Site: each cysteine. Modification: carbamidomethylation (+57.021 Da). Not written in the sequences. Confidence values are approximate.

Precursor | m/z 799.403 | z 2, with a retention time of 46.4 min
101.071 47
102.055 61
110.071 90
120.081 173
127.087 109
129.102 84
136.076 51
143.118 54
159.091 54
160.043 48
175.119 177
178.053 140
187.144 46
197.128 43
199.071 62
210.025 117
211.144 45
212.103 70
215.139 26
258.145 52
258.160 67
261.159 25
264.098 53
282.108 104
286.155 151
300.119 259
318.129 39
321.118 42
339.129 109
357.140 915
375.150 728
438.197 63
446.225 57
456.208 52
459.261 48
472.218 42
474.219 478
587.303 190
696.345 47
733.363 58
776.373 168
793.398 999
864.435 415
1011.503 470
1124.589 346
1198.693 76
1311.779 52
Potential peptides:
- (+42.01)-SSTGVLFAPPNYFR, probability 0.99
PTMs: acetylation on the N-terminus
Formula: C75H108N18O21
Explained intensity: 77%
Protein: Uncharacterized protein (BOX15_Mlig012955g1, A0A267FZR0)
Order taken from the database: S1-T3, P10-F13
Interpreted peaks:
* 102.055 = a1
* 120.081 = immonium F
* 136.076 = immonium Y
* 175.119 = y1
* 199.071 = b2-H2O
* 212.103 = PN internal
* 258.145 = TGV internal
* 261.159 = LF internal
* 300.119 = b3-H2O
* 318.129 = b3
* 357.140 = b4-H2O
* 375.150 = b4
* 446.225 = a5
* 456.208 = b5-H2O
* 472.218 = PPNY internal
* 474.219 = b5
* 587.303 = b6
* 696.345 = y5
* 776.373 = y6-NH3
* 793.398 = y6
* 864.435 = y7
* 1011.503 = y8
* 1124.589 = y9

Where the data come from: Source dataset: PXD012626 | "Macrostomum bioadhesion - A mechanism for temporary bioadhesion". The biological source of the sample is Macrostomum lignano. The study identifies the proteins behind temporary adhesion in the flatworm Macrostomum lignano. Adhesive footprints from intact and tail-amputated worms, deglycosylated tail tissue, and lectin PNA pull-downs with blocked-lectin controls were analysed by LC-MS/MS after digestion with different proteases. Sample conditions: strain: DV1; material: adhesive footprints. The sample was digested using trypsin. Instrument: Q Exactive; fragmentation: HCD.